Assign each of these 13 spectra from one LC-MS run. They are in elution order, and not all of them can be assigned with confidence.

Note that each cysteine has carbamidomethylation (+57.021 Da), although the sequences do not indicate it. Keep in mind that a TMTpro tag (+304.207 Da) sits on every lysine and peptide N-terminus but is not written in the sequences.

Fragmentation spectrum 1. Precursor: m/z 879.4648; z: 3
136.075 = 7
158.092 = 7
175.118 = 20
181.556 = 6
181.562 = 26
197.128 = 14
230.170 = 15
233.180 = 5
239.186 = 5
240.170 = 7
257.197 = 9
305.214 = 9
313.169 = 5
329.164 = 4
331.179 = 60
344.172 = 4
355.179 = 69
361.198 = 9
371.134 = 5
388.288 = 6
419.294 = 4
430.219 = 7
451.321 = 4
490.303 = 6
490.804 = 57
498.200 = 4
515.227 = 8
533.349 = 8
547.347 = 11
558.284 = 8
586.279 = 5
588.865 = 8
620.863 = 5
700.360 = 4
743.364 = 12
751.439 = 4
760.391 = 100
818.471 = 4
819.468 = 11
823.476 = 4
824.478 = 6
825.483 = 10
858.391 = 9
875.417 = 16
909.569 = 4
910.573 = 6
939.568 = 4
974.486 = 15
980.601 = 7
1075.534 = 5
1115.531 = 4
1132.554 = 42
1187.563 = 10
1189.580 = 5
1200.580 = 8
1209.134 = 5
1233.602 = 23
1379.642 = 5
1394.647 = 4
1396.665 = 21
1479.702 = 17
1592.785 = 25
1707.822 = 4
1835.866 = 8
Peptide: TGRYMIGVTYGGDDIPLSPYR as its M+1 isotope, 35%; or VAFERGEEPGKSCGYSVR, 25%
Marked peaks, assuming the first: 136.075 is imm(Y) | 158.092 is y1-NH3+ | 175.118 is y1+ | 305.214 is whole tag | 586.279 is y11-H2O++ | 1075.534 is y9+ | 1115.531 is y20++ | 1132.554 is y10+ | 1189.580 is y11+ | 1835.866 is y17-H2O+

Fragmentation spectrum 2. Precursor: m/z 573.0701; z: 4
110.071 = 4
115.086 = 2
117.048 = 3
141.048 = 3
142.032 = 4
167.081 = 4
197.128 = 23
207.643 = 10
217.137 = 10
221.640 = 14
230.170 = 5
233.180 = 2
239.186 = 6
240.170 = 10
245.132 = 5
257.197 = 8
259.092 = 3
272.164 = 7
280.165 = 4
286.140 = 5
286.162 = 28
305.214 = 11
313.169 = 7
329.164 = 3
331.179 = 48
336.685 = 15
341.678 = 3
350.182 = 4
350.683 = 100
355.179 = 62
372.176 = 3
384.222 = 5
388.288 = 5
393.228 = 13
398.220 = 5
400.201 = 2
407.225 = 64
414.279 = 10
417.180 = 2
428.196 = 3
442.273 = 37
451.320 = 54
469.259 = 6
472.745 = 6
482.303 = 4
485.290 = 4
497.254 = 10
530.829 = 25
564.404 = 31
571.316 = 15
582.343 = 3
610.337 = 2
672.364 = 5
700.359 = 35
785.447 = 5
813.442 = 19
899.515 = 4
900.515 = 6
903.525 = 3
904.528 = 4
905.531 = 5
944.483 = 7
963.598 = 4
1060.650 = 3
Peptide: not identified

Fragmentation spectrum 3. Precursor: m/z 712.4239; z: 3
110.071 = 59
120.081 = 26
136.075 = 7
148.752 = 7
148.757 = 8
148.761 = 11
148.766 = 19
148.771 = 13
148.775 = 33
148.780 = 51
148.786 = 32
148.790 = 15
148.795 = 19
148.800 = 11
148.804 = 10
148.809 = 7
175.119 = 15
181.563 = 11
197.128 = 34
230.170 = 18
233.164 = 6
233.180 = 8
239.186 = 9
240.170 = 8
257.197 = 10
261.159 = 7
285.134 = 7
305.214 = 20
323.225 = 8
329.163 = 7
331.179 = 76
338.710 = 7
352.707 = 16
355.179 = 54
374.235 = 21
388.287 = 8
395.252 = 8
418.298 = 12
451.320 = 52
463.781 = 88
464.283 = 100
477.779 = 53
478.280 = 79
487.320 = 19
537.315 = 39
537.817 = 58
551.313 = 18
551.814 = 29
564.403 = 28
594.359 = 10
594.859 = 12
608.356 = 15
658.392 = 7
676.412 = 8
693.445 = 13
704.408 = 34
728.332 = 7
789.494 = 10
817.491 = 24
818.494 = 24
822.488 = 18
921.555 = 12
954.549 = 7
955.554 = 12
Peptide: VAITEHTEVREIK as its M+2 isotope, 50%
Marked peaks: 110.071 is imm(H) | 305.214 is whole tag | 338.710 is y3-NH3++ | 451.320 is y1+ | 478.280 is b6++ | 564.403 is y2+ | 658.392 is y8++ | 693.445 is y3+ | 818.494 is b5+ | 955.554 is b6+

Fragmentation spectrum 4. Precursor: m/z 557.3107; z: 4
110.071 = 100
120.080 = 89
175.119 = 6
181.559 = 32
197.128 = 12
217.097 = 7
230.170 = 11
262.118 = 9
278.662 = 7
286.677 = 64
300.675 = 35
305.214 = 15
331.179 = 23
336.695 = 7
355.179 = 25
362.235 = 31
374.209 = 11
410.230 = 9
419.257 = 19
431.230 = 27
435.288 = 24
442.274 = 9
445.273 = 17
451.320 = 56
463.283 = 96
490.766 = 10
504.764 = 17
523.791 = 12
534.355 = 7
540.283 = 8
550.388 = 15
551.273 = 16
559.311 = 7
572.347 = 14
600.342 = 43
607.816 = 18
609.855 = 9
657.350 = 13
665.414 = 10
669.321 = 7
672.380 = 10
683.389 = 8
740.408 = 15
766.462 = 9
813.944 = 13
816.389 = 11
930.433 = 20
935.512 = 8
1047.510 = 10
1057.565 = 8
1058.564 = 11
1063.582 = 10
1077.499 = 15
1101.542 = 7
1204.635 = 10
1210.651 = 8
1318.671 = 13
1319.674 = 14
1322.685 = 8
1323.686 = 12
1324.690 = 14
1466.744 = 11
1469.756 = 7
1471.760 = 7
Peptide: unknown

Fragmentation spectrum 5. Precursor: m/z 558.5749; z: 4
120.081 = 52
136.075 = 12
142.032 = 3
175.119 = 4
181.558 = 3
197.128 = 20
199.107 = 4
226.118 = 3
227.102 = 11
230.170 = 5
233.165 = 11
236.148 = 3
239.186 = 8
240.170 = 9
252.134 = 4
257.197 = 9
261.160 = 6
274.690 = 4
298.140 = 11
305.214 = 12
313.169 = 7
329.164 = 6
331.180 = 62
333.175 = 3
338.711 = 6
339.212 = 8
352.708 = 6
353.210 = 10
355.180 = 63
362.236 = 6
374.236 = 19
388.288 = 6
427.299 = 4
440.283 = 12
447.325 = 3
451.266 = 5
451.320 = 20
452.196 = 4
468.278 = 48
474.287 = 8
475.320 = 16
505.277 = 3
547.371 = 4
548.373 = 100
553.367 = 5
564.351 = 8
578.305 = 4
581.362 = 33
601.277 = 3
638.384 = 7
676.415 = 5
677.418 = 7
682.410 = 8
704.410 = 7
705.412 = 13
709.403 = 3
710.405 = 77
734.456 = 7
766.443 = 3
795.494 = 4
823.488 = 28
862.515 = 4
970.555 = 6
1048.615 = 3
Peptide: GLYQGFNVSVQGIIIYR, 75%
Marked peaks: 120.081 is imm(F) | 136.075 is imm(Y) | 175.119 is y1+ | 305.214 is whole tag | 362.236 is b1+ | 447.325 is a2+ | 451.266 is y3+ | 475.320 is b2+ | 564.351 is y4+ | 638.384 is b3+ | 734.456 is y6+ | 766.443 is b4+ | 862.515 is y7+ | 1048.615 is y9+

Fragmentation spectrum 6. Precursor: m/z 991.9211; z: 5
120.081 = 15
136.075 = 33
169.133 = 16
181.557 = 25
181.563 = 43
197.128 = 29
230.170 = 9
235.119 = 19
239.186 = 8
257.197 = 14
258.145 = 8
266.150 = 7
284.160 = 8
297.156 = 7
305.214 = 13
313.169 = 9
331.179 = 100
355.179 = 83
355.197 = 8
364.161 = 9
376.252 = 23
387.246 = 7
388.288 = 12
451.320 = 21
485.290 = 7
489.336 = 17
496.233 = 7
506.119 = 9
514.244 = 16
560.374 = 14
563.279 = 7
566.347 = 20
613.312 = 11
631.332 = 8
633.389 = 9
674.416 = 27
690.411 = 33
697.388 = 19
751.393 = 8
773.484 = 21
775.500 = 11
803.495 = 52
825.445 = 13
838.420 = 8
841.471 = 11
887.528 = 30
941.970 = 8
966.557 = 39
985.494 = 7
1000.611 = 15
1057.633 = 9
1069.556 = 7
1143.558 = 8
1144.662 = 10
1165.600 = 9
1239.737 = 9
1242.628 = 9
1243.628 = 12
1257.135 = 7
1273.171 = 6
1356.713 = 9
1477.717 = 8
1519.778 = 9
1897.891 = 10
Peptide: AGGLGINLTAADTVIFYDSDWNPTVDQQAMDRAHRLGQTK as its M+1 isotope, 55%
Marked peaks: 120.081 is imm(F) | 136.075 is imm(Y) | 305.214 is whole tag | 376.252 is b1+ | 451.320 is y1+ | 773.484 is b6+ | 887.528 is b7+ | 1000.611 is b8+

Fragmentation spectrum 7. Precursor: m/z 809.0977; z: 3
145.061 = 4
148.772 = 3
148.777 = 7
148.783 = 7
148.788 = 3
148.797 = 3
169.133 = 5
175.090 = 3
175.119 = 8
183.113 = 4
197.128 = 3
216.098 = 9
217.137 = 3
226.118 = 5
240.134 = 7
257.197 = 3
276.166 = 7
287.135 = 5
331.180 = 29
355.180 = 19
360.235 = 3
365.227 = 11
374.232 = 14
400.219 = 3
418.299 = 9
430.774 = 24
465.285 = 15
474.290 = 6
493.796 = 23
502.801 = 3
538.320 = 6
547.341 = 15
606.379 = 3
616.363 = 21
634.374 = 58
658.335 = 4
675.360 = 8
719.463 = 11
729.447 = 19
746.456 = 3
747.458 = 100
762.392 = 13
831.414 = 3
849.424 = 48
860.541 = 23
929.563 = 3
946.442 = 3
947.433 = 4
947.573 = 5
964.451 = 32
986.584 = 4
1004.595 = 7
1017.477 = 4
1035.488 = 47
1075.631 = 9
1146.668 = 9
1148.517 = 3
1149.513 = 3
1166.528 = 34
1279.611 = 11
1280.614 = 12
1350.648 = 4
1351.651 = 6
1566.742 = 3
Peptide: ITSLDIQQVVLM(ox)CWENR, 60%
Marked peaks: 175.119 is y1+ | 418.299 is b1+ | 606.379 is b3+ | 719.463 is b4+ | 929.563 is b6-H2O+ | 947.573 is b6+ | 1075.631 is b7+

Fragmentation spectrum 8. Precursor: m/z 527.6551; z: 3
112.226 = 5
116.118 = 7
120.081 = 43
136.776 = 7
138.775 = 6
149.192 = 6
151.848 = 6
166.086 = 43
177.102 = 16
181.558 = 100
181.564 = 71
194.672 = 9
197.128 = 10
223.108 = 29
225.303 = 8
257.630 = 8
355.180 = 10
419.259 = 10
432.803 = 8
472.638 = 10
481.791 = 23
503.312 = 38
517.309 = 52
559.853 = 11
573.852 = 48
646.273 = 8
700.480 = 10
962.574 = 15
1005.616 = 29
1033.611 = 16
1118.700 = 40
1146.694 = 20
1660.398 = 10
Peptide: RPFGISALIVGF, 90%
PTMs: only the fixed ones
Mass error: +1.5 ppm
Marked peaks: 120.081 is imm(F) | 166.086 is y1+ | 223.108 is y2+ | 481.791 is b6++ | 517.309 is b7++ | 573.852 is b8++ | 962.574 is b6+ | 1005.616 is a7+ | 1033.611 is b7+ | 1118.700 is a8+ | 1146.694 is b8+

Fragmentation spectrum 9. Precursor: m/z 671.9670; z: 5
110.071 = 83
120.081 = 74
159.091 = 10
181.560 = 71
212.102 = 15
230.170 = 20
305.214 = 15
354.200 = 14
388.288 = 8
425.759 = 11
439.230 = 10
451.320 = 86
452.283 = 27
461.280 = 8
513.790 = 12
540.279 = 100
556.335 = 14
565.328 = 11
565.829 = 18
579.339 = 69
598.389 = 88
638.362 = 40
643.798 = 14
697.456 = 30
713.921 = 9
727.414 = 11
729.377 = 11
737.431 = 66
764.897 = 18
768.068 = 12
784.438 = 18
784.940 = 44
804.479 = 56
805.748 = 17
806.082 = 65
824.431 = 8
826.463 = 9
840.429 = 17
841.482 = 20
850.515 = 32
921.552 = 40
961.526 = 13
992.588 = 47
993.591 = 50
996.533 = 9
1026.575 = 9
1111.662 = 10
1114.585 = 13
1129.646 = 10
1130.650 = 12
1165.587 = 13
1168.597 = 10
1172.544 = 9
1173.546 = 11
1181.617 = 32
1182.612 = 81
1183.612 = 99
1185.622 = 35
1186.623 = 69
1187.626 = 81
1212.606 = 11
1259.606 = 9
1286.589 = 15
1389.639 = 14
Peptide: FWVLAAHPNLNLFAAGHDGGMIVFK with a sodium ion in place of a proton (+21.982 Da) (unlocalised), 90%
Marked peaks: 110.071 is imm(H) | 120.081 is imm(F) | 159.091 is imm(W) | 212.102 is int. PN | 305.214 is whole tag | 439.230 is int. PNLN | 451.320 is y1+ | 452.283 is b1+ | 565.328 is b7++ | 598.389 is y2+ | 638.362 is b2+ | 697.456 is y3+ | 727.414 is b10++ | 729.377 is y11++ | 737.431 is b3+ | 764.897 is y12++ | 784.438 is b11++ | 805.748 is b20+++ | 850.515 is b4+ | 921.552 is b5+ | 992.588 is b6+ | 993.591 is b6+ isotope | 1129.646 is b7+ | 1130.650 is b7+ isotope | 1182.612 is y19++

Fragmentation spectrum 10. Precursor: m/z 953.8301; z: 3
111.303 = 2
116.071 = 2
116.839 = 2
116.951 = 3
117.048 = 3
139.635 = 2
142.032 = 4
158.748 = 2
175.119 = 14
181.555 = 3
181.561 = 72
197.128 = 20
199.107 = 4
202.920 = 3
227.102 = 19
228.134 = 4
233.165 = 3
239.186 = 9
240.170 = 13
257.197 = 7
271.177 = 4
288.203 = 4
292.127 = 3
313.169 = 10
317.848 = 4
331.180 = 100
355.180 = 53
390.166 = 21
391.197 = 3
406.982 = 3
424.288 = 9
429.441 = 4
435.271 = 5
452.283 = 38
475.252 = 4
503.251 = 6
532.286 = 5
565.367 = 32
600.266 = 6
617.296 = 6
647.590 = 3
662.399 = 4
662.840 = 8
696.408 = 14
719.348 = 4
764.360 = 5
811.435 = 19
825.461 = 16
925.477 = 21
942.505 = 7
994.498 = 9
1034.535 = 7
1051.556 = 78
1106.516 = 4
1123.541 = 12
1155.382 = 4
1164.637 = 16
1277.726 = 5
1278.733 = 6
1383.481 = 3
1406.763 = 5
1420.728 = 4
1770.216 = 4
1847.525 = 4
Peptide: RDLIMDNCEELIPEYLNFIR as its M+2 isotope, 90%
PTMs: only the fixed ones
Marked peaks: 175.119 is y1+ | 271.177 is y2-NH3+ | 288.203 is y2+ | 390.166 is int. PEY | 391.197 is int. YLN | 435.271 is y3+ | 503.251 is int. IPEY | 532.286 is y4-NH3+ | 617.296 is int. PEYLN | 662.399 is y5+ | 764.360 is int. PEYLNF | 825.461 is y6+ | 1034.535 is y8-NH3+ | 1051.556 is y8+ | 1164.637 is y9+ | 1277.726 is y10+ | 1278.733 is y10+ isotope | 1406.763 is y11+

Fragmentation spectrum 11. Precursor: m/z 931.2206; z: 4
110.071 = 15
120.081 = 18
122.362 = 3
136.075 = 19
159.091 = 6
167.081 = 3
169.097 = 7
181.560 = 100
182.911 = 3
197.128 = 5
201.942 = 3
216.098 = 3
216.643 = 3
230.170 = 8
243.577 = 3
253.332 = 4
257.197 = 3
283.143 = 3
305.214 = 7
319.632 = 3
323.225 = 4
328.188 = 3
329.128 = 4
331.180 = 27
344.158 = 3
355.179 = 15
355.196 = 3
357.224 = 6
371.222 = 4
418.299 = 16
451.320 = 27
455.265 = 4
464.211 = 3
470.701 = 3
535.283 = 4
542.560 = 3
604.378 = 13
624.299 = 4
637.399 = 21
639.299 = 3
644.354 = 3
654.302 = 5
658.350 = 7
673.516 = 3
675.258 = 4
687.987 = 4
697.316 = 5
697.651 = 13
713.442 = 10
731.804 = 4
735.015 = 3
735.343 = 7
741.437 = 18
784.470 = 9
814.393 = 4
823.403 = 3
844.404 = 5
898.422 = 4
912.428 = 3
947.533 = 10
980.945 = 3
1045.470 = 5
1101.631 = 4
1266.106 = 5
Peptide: LWHPACFVCSTCHELLVDMIYFWK as its M+1 isotope, 99%
PTMs: only the fixed ones
Marked peaks: 110.071 is imm(H) | 120.081 is imm(F) | 136.075 is imm(Y) | 159.091 is imm(W) | 169.097 is int. PA | 305.214 is whole tag | 328.188 is int. LVD | 329.128 is int. PAC | 371.222 is b3++ | 418.299 is b1+ | 451.320 is y1+ | 455.265 is b5++ | 535.283 is b6++ | 604.378 is b2+ | 637.399 is y2+ | 654.302 is b13+++ | 658.350 is b8++ | 697.316 is b14+++ | 697.651 is b14+++ isotope | 713.442 is a3+ | 735.015 is b15+++ | 735.343 is b15+++ isotope | 741.437 is b3+ | 784.470 is y3+ | 823.403 is b11-H2O++ | 912.428 is b12++ | 947.533 is y4+ | 980.945 is b13++ | 1045.470 is b14++

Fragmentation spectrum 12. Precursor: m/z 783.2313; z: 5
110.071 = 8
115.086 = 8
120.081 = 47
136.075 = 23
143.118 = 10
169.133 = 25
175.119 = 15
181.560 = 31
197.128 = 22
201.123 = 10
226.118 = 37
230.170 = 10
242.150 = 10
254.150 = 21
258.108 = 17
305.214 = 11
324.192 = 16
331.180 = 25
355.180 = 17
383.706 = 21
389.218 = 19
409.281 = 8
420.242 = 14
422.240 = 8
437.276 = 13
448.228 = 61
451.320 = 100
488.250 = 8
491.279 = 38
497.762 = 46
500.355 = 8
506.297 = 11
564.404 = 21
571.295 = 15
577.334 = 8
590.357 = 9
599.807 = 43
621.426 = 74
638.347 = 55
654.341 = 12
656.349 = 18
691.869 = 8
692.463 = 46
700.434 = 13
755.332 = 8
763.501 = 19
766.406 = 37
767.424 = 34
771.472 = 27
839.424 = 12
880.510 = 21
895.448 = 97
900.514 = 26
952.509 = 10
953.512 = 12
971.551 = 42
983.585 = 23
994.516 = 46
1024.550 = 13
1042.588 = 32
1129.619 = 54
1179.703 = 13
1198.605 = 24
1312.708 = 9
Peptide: DAFQEVFGLAVVVGEAGQSNIAPQPVGYAAGLK as its M+1 isotope, 85%
PTMs: only the fixed ones
Marked peaks: 120.081 is imm(F) | 136.075 is imm(Y) | 169.133 is int. PV-CO | 197.128 is int. PV | 226.118 is int. PQ | 242.150 is int. GLA | 254.150 is int. PVG | 258.108 is int. QE | 305.214 is whole tag | 389.218 is int. FGLA | 420.242 is b1+ | 422.240 is int. PQPV | 451.320 is y1+ | 488.250 is int. PVGYA | 491.279 is b2+ | 564.404 is y2+ | 590.357 is y9++ | 621.426 is y3+ | 638.347 is b3+ | 692.463 is y4+ | 763.501 is y5+ | 766.406 is b4+ | 895.448 is b5+ | 983.585 is y7+ | 994.516 is b6+ | 1179.703 is y9+ | 1198.605 is b8+

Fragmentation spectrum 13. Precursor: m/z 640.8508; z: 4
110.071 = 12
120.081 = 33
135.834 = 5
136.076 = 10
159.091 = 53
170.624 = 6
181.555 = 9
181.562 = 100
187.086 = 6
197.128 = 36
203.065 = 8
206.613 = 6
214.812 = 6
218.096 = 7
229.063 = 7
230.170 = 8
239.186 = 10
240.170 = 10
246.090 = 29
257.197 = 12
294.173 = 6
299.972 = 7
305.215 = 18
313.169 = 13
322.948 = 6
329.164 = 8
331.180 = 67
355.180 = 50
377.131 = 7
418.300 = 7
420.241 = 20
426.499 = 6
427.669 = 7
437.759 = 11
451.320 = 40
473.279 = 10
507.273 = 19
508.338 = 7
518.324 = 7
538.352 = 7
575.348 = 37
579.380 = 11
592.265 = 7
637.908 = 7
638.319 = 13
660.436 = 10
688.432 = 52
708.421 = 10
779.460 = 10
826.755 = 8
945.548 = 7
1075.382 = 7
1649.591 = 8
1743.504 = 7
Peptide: VNGIWALMNMAFQAEQK as its M+1 isotope, 98%
PTMs: only the fixed ones
Marked peaks: 120.081 is imm(F) | 159.091 is imm(W) | 305.215 is whole tag | 377.131 is int. MNM | 451.320 is y1+ | 518.324 is b2+ | 575.348 is b3+ | 579.380 is y2+ | 660.436 is a4+ | 688.432 is b4+ | 708.421 is y3+ | 779.460 is y4+ | 945.548 is b6+

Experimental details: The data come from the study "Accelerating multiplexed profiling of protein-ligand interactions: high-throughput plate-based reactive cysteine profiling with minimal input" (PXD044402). The sample was prepared from Homo sapiens. Conditions of this sample: strain: HEK293T; material: cell lysate; extract: DBIA-labelled cysteine peptides, streptavidin enrichment. Protein cleavage by trypsin. Fragmentation by HCD; spectra measured on Orbitrap Eclipse.